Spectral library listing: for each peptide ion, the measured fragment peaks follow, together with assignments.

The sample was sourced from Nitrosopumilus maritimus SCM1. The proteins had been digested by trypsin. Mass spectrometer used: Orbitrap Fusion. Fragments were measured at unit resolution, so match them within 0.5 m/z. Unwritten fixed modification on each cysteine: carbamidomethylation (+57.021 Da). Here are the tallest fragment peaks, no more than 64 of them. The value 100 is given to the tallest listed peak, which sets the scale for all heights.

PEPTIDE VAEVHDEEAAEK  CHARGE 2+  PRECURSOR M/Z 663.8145
(928.45, 100) <y8>
(300.17, 62) <b3>
(464.71, 55) <y8++>
(791.40, 53) <y7>
(171.11, 43) <b2>
(614.29, 43) <y11++>
(614.79, 41)
(578.83, 40) <y10++>
(929.44, 38)
(514.29, 30) <y9++>
(465.18, 27)
(147.09, 27) <y1>
(569.75, 27) <y10-H2O++>
(579.31, 26)
(1027.54, 24) <y9>
(514.82, 23)
(1051.51, 22) <b10>
(129.07, 20) <y1-H2O>
(980.46, 20) <b9>
(792.42, 19) <y7 isotope>
(143.12, 18) <a2>
(276.17, 18) <y2>
(1028.54, 18) <y9 isotope>
(1156.54, 17) <y10>
(418.27, 17) <y4>
(676.42, 17) <y6>
(536.31, 16) <b5>
(258.14, 16) <y2-H2O>
(570.28, 15)
(1180.61, 15) <b11>
(201.05, 14)
(347.24, 14) <y3>
(1065.49, 13)
(1157.62, 13) <y10 isotope>
(590.30, 13)
(909.47, 12) <b8>
(1181.54, 11) <b11 isotope>
(881.39, 11) <a8>
(782.32, 11)
(981.51, 11) <b9 isotope>
(130.13, 10)
(508.28, 10) <a5>
(399.27, 9) <b4>
(301.23, 9)
(654.90, 9) <precursor-H2O++>
(371.20, 8) <a4>
(910.46, 8)
(1227.56, 8) <y11>
(655.34, 7)
(591.34, 7)
(780.41, 7) <b7>
(651.32, 7) <b6>
(654.39, 7)
(582.27, 7)
(272.15, 7) <a3>
(1052.62, 7) <b10 isotope>
(533.70, 6)
(233.05, 6)
(1064.42, 6)
(240.13, 6)
(547.26, 6) <y5>
(491.25, 6)
(882.43, 6)
(928.87, 6)
Estimated probability: 0.99

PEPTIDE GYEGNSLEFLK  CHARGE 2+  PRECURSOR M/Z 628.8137
(193.09, 100) <a2>
(251.10, 73)
(977.54, 59)
(203.12, 58) <b2-H2O>
(907.55, 49) <y8>
(136.04, 48) <Imm-Y>
(120.08, 40) <Imm-F>
(978.55, 38)
(1036.59, 35) <y9>
(221.13, 30) <b2>
(835.35, 30)
(979.44, 28)
(147.12, 27) <y1>
(374.27, 25)
(260.23, 24) <y2>
(249.18, 23)
(828.98, 23)
(908.51, 22) <y8 isotope>
(1037.58, 21) <y9 isotope>
(620.36, 20)
(244.14, 19)
(734.42, 19)
(829.49, 18)
(277.13, 17)
(948.48, 17)
(748.34, 15)
(650.42, 15)
(528.31, 15)
(229.12, 14)
(473.39, 14)
(407.23, 14) <b4 or y3>
(850.50, 13) <y7>
(194.11, 12)
(736.45, 12) <y6>
(960.53, 12)
(279.17, 11)
(185.17, 11)
(836.42, 11)
(735.46, 11)
(863.48, 11)
(724.41, 11)
(129.14, 10) <y1-H2O>
(213.17, 10)
(375.20, 10)
(691.46, 10)
(204.11, 10)
(980.48, 10)
(212.09, 10)
(1018.55, 10) <y9-H2O>
(737.45, 9)
(536.30, 9) <y4>
(1019.74, 9)
(184.09, 9)
(873.56, 9)
(201.10, 9)
(1091.58, 9)
(130.08, 8)
(651.32, 8)
(649.39, 8) <y5>
(832.49, 8)
(250.19, 8)
(1108.56, 8)
(553.27, 8)
(612.21, 7)
Estimated probability: 0.99

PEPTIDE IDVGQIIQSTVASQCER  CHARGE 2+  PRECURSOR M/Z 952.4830
(1165.60, 100) <y10>
(1279.68, 100)
(1278.65, 96) <y11>
(1166.59, 68) <y10 isotope>
(1037.53, 64) <y9>
(513.36, 63) <b5>
(1038.53, 46)
(750.39, 44) <y6>
(1392.76, 41)
(626.40, 34) <b6>
(1391.78, 34) <y12>
(679.34, 31) <y5>
(1155.69, 31)
(751.41, 24) <y6 isotope>
(849.46, 23) <y7>
(514.30, 22) <b5 isotope>
(1145.64, 21)
(1280.70, 21)
(1144.69, 19)
(1148.54, 19) <y10-NH3>
(1167.52, 18)
(299.23, 18)
(400.24, 17)
(1156.69, 16)
(464.20, 15) <y3>
(627.42, 15) <b6 isotope>
(496.30, 15) <b5-NH3>
(285.24, 15)
(850.50, 15)
(186.08, 15)
(609.40, 14) <b6-NH3>
(592.31, 14) <y4>
(598.45, 14) <a6>
(468.24, 12)
(1147.58, 12) <y10-H2O>
(229.19, 12) <b2>
(1020.61, 11)
(1577.80, 11)
(1506.81, 11)
(414.23, 11)
(1039.38, 11)
(918.57, 11)
(286.21, 11)
(680.38, 11) <y5 isotope>
(215.13, 10)
(1393.63, 10)
(397.24, 10)
(739.49, 10) <b7>
(187.14, 10)
(402.27, 10)
(485.29, 10) <a5>
(578.34, 9)
(1037.90, 9)
(398.37, 9)
(385.27, 9) <b4>
(228.21, 9)
(446.29, 9) <y3-H2O>
(1019.58, 9)
(1149.61, 9) <y10-NH3 isotope>
(495.33, 9) <b5-H2O>
(693.41, 8)
(867.55, 8) <b8>
(328.25, 8) <b3>
(938.49, 8)
Estimated probability: 0.99

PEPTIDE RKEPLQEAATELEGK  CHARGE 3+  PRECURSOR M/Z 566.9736
(918.53, 100)
(186.15, 92) <y2-H2O>
(919.56, 62)
(747.49, 34) <y7>
(947.54, 30) <y9>
(445.75, 30)
(214.16, 27)
(818.50, 25) <y8>
(446.29, 23) <y4>
(676.41, 22) <y6>
(298.66, 21)
(561.30, 20) <precursor-H2O+++>
(525.33, 19)
(819.48, 18)
(441.32, 17) <b7++>
(731.47, 16)
(624.38, 16) <b5>
(204.14, 16) <y2>
(187.09, 16)
(561.65, 14)
(169.17, 14)
(618.39, 14) <b11-H2O++>
(831.52, 14)
(596.35, 14)
(920.56, 13)
(368.31, 12)
(617.42, 12)
(558.42, 11)
(526.30, 11)
(333.19, 11) <y3>
(476.77, 10) <b8++>
(627.31, 10) <b11++>
(748.37, 10)
(948.53, 10) <y9 isotope>
(376.78, 10) <b6++>
(1027.64, 10)
(215.10, 10)
(348.76, 10)
(488.29, 10)
(141.06, 10)
(677.44, 10) <y6 isotope>
(147.09, 9) <y1>
(414.31, 9) <b3>
(882.50, 9)
(575.32, 8) <y5>
(397.32, 8) <b3-NH3>
(432.32, 8) <b7-H2O++>
(477.25, 8)
(312.82, 8) <b5++>
(862.50, 8)
(183.17, 8)
(961.57, 8)
(1058.54, 8) <y10-NH3>
(315.18, 8) <y3-H2O>
(284.12, 7)
(171.10, 7)
(242.06, 7)
(753.45, 7)
(1028.66, 7)
(321.26, 7)
(512.34, 7) <b9++>
(890.53, 7)
(696.43, 7)
(462.81, 7)
Estimated probability: 0.99